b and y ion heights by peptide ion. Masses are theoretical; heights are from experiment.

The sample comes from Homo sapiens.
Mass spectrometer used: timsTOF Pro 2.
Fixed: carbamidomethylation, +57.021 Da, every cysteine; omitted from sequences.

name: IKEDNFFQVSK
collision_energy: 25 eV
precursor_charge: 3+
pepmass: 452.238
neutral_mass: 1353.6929
moz: [333.2133, 371.2289, 447.7214, 461.2718, 486.2558, 600.2988, 608.3402, 621.3117, 747.3672, 755.4086, 894.4356, 1022.4942]
rel_int: [23, 19, 49, 33, 14, 24, 100, 23, 28, 14, 19, 15]
ion: ["y3", "b3", "b7^2", "y4", "b4", "b5", "y5", "y10^2", "b6", "y6", "b7", "b8"]

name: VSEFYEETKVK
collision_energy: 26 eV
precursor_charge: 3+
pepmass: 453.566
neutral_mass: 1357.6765
moz: [316.1503, 374.2762, 475.3239, 522.2740, 586.7953, 604.3665, 630.3113, 733.4091, 896.4724, 1043.5408, 1113.5099, 1172.5834]
rel_int: [59, 49, 75, 81, 95, 71, 100, 74, 66, 93, 27, 41]
ion: ["b3", "y3", "y4", "y8^2", "y9^2", "y5", "y10^2", "y6", "y7", "y8", "b9", "y9"]

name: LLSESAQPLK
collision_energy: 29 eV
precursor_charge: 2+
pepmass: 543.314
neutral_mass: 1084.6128
moz: [227.1754, 260.1969, 314.2074, 357.2496, 443.2500, 485.3082, 530.2820, 556.3453, 643.3774, 729.3777, 772.4199, 826.4305, 859.4520, 939.5146, 972.5360]
rel_int: [12, 14, 11, 26, 9, 10, 8, 20, 38, 8, 50, 5, 100, 11, 20]
ion: ["b2", "y2", "b3", "y3", "b4", "y4", "b5", "y5", "y6", "b7", "y7", "b8", "y8", "b9", "y9"]

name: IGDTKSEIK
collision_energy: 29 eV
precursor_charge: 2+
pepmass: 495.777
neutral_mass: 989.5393
moz: [260.1969, 476.2715, 515.2824, 602.3144, 604.3665, 705.4141, 731.3570, 820.4411, 844.4411, 877.4625]
rel_int: [46, 42, 20, 37, 43, 39, 39, 41, 58, 100]
ion: ["y2", "y4", "b5", "b6", "y5", "y6", "b7", "y7", "b8", "y8"]